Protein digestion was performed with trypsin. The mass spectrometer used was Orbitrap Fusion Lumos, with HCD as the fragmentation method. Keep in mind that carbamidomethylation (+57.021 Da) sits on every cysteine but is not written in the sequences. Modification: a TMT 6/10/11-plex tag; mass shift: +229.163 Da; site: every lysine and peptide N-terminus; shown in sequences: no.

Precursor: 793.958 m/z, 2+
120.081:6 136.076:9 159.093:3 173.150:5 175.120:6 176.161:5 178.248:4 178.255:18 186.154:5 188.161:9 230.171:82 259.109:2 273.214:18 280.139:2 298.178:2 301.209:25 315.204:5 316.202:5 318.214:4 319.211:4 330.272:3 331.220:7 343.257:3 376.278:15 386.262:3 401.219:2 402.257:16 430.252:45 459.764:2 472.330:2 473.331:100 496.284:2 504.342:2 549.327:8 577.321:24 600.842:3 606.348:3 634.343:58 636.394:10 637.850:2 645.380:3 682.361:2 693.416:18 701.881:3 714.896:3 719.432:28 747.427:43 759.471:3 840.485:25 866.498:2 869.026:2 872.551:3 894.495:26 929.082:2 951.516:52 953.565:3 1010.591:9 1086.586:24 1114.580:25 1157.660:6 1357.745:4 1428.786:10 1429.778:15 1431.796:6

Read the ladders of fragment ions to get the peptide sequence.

Neutral mass 1585.901 Da (precursor m/z 793.958, 2+).

y ions read from the C-terminal end; the starting point is water plus a proton (19.018):
y1 376.278: +357.260 = K(+229.16)
y2 473.331: +97.053 = P
y3 636.394: +163.063 = Y
y4 693.416: +57.022 = G
y5 840.485: +147.069 = F
y6 953.565: +113.080 = L/I
y7 1010.591: +57.026 = G
y8 1157.660: +147.069 = F
Taking the last y ion from MH+ leaves 429.25 = a mass that would fit A + E, after taking off the terminal +229.16

b ions: N-terminus first, starting mass one proton (1.007):
b1 301.209: +300.202 = A with the terminal +229.16
b2 430.252: +129.043 = E
b3 577.321: +147.069 = F
b4 634.343: +57.022 = G
b5 747.427: +113.084 = L/I
b6 894.495: +147.068 = F
b7 951.516: +57.021 = G
b8 1114.580: +163.064 = Y
Delta mass, final b ion to full peptide (MH+ minus water): 454.32 = a mass that would fit K(+229.16) + P

Matched peptide: AEFGIFGYPK. Calculated mass: 1585.891 Da. The ladders do not distinguish L from I.

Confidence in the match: 99%
Fragment matches: 376.278 -> y1, 473.331 -> y2, 636.394 -> y3, 693.416 -> y4, 840.485 -> y5, 953.565 -> y6, 1010.591 -> y7, 1157.660 -> y8, 301.209 -> b1, 430.252 -> b2, 577.321 -> b3, 634.343 -> b4, 747.427 -> b5, 894.495 -> b6, 951.516 -> b7, 1114.580 -> b8, 273.214 -> a1, 402.257 -> a2, 549.327 -> a3, 606.348 -> a4, 719.432 -> a5, 866.498 -> a6, 1086.586 -> a8, 120.081 -> imm F, 136.076 -> imm Y, 230.171 -> cleaved tag